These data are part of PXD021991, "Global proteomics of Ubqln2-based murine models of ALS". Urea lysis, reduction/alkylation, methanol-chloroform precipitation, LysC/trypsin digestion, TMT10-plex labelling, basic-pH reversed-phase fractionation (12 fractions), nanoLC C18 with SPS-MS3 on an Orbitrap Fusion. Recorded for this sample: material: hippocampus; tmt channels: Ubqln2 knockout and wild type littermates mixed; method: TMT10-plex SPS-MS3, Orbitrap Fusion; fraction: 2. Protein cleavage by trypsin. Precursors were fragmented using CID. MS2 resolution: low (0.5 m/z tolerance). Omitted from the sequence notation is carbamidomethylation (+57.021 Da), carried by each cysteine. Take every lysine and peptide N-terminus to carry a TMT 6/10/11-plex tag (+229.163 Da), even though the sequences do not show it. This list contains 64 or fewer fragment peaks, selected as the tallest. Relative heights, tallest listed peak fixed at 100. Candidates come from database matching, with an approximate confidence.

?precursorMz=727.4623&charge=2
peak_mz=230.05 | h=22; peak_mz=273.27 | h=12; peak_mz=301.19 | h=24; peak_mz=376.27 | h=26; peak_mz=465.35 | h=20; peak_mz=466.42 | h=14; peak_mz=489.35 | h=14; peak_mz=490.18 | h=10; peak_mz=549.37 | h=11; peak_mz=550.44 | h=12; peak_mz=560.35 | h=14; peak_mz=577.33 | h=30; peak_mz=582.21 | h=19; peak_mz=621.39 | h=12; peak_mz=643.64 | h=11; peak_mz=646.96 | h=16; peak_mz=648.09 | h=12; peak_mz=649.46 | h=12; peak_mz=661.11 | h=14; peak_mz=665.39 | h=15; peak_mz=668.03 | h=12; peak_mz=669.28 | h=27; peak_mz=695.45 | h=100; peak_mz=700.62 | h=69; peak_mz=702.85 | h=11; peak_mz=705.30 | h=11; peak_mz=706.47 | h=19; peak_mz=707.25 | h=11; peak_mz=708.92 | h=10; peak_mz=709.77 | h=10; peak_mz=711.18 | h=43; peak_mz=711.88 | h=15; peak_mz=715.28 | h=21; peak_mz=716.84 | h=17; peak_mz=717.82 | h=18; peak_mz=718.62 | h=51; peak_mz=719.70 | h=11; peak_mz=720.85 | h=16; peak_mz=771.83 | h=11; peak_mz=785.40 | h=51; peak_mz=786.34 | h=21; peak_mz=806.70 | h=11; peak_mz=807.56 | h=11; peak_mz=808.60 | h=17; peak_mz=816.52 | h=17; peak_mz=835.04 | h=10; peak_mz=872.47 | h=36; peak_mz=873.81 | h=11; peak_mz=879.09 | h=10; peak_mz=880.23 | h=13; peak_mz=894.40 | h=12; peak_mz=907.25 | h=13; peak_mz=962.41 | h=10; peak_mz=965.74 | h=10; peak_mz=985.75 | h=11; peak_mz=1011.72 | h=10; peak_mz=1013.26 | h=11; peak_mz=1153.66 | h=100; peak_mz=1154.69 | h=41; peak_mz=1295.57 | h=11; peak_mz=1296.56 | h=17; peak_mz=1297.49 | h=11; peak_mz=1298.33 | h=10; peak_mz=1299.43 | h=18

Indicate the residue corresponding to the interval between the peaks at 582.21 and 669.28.
It works out to 87.07, which fits serine (S) (residue mass 87.03).

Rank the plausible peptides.
APALSPQALK
Probability correct: 99%

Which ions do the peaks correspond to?
301.19 = b1; 376.27 = y1; 489.35 = y2; 560.35 = y3; 577.33 = y9++; 582.21 = b4; 669.28 = b5; 718.62 = precursor-H2O++; 785.40 = y5; 786.34 = y5 M+1; 872.47 = y6; 894.40 = b7; 1153.66 = y9; 1154.69 = y9 M+1

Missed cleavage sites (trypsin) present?
Zero.